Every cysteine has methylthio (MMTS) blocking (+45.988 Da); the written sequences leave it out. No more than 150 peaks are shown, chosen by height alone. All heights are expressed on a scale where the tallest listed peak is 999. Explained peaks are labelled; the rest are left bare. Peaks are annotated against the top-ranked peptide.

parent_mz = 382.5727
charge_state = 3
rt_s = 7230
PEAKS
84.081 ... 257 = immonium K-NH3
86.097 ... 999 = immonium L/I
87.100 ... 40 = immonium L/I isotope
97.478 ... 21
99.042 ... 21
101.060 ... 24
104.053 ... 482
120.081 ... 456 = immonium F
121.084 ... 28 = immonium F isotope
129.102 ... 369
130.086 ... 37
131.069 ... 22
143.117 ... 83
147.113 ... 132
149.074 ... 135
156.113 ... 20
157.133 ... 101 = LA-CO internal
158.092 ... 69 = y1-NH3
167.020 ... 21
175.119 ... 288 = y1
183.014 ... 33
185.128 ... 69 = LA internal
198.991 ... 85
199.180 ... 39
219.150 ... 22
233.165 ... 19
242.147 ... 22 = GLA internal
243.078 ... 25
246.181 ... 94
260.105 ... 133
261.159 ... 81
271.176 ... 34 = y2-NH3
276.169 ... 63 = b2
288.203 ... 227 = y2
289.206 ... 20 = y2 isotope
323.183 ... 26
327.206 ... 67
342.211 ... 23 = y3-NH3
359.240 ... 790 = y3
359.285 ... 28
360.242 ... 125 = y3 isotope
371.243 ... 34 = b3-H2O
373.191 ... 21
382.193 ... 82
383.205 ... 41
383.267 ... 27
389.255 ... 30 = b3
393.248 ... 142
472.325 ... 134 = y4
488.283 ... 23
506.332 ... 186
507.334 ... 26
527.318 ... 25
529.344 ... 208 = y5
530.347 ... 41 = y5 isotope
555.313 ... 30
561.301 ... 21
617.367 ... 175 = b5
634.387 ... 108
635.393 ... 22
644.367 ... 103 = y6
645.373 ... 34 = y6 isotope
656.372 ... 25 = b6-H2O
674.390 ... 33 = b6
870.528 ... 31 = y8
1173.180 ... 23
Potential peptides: {"FKLLN[Deamidated]GLAIR": "almost certain, 99%"}
Mods: deamidation on N5; Monoisotopic mass: 1144.6968 Da; Protein match: Small ribosomal subunit protein uS3 (RPS3, P05750); Organism: Saccharomyces cerevisiae

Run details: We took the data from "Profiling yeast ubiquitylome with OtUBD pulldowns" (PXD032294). Sample source (organism): Saccharomyces cerevisiae. The sample: material: whole cell lysate, affinity pulldown eluate; medium: YPD; time: mid-exponential phase. The protease used was trypsin. The measurements were made on Q Exactive.